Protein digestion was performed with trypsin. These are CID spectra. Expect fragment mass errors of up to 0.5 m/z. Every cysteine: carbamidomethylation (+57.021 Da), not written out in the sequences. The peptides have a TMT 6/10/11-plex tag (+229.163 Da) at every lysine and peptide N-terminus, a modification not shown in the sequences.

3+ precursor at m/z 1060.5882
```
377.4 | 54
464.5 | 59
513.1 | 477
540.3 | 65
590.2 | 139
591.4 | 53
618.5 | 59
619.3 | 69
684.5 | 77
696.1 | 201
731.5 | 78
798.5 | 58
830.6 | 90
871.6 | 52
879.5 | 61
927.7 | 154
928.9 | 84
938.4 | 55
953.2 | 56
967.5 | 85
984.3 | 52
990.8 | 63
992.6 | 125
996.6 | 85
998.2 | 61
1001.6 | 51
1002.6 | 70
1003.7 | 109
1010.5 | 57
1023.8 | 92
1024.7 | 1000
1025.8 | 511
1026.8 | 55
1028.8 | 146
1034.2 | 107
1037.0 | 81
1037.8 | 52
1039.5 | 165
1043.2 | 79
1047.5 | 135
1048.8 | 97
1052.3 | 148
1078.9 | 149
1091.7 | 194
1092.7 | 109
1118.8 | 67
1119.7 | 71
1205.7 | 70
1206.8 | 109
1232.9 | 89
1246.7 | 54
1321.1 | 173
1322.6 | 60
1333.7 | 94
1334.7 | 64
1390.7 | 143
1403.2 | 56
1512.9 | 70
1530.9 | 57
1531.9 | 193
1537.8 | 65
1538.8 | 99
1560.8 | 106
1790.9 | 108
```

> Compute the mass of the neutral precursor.
3178.743 Da, from (m/z − 1.00728) × 3.

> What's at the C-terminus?
K = lysine.

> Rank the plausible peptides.
YFPAGNIVNQGFFEENVPPPKK - 99%

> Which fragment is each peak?
464.5 y4^2+, 513.1 y5^2+, 540.3 b2, 619.3 b3-H2O, 696.1 b11^2+, 830.6 y3, 879.5 b6, 927.7 y4, 992.6 b7, 1024.7 y5, 1025.8 y5 M+1, 1078.9 b17^2+, 1091.7 b8, 1092.7 b8 M+1, 1205.7 b9, 1321.1 y20^2+, 1333.7 b10, 1334.7 b10 M+1, 1390.7 b11, 1537.8 b12

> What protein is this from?
Golgi-associated plant pathogenesis-related protein 1 (Glipr2, Q9CYL5), residues 133 to 154.